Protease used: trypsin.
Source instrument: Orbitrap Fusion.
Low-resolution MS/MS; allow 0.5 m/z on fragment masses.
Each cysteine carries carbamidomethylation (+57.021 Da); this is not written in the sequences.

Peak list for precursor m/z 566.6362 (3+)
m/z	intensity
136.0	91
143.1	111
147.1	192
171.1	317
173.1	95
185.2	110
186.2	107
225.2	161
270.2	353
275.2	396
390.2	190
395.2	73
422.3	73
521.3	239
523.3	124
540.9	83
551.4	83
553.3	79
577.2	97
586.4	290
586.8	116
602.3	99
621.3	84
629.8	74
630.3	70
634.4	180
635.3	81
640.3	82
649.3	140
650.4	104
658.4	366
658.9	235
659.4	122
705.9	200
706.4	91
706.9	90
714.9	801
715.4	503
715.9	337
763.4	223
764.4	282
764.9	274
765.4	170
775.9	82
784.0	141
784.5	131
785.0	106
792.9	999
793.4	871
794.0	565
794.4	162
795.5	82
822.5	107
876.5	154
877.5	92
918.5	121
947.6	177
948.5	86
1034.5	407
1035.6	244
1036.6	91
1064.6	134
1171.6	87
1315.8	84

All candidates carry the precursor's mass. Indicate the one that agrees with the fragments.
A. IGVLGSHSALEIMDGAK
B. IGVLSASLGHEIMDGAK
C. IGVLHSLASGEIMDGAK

IGVLGSHSALEIMDGAK (A).

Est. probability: 99%
Interpreted peaks:
| m/z | ion |
|---|---|
| 143.1 | a2 |
| 147.1 | y1 |
| 171.1 | b2 |
| 270.2 | b3 |
| 275.2 | y3 |
| 390.2 | y4 |
| 422.3 | b5-H2O |
| 521.3 | y5 |
| 586.4 | y11^2+ |
| 629.8 | y12^2+ |
| 634.4 | y6 |
| 635.3 | y6 isotope |
| 649.3 | y13-H2O^2+ |
| 658.4 | y13^2+ |
| 705.9 | y14-H2O^2+ |
| 714.9 | y14^2+ |
| 763.4 | y7 |
| 764.4 | y15^2+ |
| 784.0 | y16-H2O^2+ |
| 792.9 | y16^2+ |
| 822.5 | b9 |
| 876.5 | y8 |
| 877.5 | y8 isotope |
| 947.6 | y9 |
| 948.5 | y9 isotope |
| 1034.5 | y10 |
| 1035.6 | y10 isotope |
| 1064.6 | b11 |
| 1171.6 | y11 |
| 1315.8 | y13 |